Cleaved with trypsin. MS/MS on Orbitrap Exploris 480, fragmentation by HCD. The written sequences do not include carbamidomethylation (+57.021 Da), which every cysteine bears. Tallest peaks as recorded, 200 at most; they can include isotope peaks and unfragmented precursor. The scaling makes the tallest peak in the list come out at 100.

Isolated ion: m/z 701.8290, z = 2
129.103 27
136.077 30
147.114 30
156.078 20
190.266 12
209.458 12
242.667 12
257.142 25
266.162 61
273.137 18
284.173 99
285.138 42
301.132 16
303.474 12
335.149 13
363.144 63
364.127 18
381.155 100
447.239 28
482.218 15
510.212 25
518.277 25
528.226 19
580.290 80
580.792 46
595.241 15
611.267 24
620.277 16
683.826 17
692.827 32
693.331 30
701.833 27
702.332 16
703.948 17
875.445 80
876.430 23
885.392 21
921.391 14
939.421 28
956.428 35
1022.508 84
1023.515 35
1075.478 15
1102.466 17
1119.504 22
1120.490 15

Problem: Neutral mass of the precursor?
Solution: The calculation (m/z − 1.00728) × 2 returns 1401.643 Da.

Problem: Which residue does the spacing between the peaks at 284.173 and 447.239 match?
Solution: The gap equals 163.066 and corresponds to tyrosine (Y), which has a residue mass of 163.063.

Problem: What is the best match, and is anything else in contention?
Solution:
  ENHFTQQAYHK | 99%

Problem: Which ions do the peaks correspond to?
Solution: y1 at 147.114; y2 at 284.173; y3 at 447.239; y4 at 518.277; y7 at 875.445; y8 at 1022.508; y9 2+ at 580.290; b3 at 381.155; b4 at 528.226; b7 at 885.392; b8 at 956.428; b9 at 1119.504; y1-H2O at 129.103; y2-H2O at 266.162; b3-H2O at 363.144; b3-NH3 at 364.127; b4-H2O at 510.212; b5-H2O at 611.267; b9-NH3 at 1102.466; parent-H2O 2+ at 692.827; parent 2+ at 701.833; internal HF-CO at 257.142; internal YH-CO at 273.137; internal HF at 285.138; internal YH at 301.132; imm Y at 136.077; y9 2+ isotope at 580.792; parent-H2O 2+ isotope at 693.331; parent 2+ isotope at 702.332; y8 isotope at 1023.515